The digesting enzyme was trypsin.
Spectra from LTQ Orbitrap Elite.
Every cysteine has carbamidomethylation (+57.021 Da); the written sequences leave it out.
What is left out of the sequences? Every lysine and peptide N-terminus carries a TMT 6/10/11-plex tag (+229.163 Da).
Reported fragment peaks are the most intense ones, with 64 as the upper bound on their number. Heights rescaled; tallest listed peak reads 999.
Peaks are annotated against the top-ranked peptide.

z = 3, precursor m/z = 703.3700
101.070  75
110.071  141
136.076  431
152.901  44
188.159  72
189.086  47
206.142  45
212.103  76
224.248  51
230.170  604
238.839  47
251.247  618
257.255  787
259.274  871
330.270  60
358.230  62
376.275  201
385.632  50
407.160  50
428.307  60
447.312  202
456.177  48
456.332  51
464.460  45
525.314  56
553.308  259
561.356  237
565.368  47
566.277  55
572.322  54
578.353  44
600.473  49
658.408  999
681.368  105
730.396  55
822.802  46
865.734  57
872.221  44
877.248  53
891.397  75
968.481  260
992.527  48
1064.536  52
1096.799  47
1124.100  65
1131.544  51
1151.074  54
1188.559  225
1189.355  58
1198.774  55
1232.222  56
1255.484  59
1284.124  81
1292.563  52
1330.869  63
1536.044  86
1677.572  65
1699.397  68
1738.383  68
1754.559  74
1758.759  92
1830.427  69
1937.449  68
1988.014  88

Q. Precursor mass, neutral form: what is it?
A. 2107.088 Da, found by subtracting 1.00728 from the m/z and multiplying the difference by 3.

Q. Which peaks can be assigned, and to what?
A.
- y1 +K, 376.275
- y2 +A, 447.312
- y3 +N, 561.356
- y4 +P, 658.408
- b2 +WH, 553.308
- b3 +Q, 681.368
- b6 +TAD, 968.481
- b7 +Y, 1131.544
- b7^2+, 566.277
- b8 +G, 1188.559
- a2, 525.314
- immonium Q, 101.070
- immonium H, 110.071
- immonium Y, 136.076
- intact tag, 230.170

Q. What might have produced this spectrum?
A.
1. WHQTADYGYVPNAK, probability 99%